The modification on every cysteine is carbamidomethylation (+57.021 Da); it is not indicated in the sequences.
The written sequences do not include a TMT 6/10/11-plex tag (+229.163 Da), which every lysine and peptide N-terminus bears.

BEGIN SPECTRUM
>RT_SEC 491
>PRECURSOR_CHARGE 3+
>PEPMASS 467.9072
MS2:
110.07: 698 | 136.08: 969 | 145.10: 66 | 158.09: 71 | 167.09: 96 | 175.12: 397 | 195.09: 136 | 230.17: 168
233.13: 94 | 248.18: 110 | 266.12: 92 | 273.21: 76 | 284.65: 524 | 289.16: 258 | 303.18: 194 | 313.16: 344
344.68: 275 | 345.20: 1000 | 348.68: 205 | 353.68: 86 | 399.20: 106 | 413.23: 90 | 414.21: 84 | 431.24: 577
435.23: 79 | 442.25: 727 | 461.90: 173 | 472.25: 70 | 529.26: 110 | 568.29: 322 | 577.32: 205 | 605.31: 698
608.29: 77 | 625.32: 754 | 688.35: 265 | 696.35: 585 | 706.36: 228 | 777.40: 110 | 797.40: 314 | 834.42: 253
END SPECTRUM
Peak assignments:
* 175.12 = y1 +R
* 303.18 = y2 +Q
* 431.24 = y3 +Q
* 568.29 = y4 +H
* 284.65 = y4^2+
* 625.32 = y5 +G
* 313.16 = y5^2+
* 696.35 = y6 +A
* 348.68 = y6^2+
* 797.40 = y7 +T
* 399.20 = y7^2+
* 529.26 = y9^2+ +PY
* 345.20 = b1 +D
* 442.25 = b2 +P
* 605.31 = b3 +Y
* 706.36 = b4 +T
* 777.40 = b5 +A
* 834.42 = b6 +G
* 158.09 = y1-NH3
* 413.23 = y3-H2O
* 414.21 = y3-NH3
* 608.29 = y5-NH3
* 688.35 = b4-H2O
* 577.32 = a3
* 461.90 = precursor-H2O^3+
* 167.09 = internal GH-CO
* 195.09 = internal GH
* 266.12 = internal HQ
* 110.07 = imm H
* 136.08 = imm Y
* 230.17 = tag ion
Candidates:
  DPYTAGHQQR (99%)
PTMs: only the fixed ones | Theoretical neutral mass: 1400.7000 Da | Mass error: -0.1 ppm | Backbone bonds with an ion: 9 of 9 | Taxon: Oceanidesulfovibrio marinus | Precursor neutral mass: 1400.700 Da

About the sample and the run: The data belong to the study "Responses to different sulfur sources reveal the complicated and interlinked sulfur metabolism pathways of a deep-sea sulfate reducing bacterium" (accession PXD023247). Sample from Oceanidesulfovibrio marinus. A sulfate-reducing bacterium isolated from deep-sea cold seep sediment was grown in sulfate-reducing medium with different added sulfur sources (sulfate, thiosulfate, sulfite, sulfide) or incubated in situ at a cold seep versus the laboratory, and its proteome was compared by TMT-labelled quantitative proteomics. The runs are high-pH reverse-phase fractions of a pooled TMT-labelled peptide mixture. Conditions of this sample: run type: fraction series; strain: CS1; material: cells. Proteolytic enzyme: trypsin. Spectra were acquired by HCD fragmentation; the instrument was Q Exactive Plus.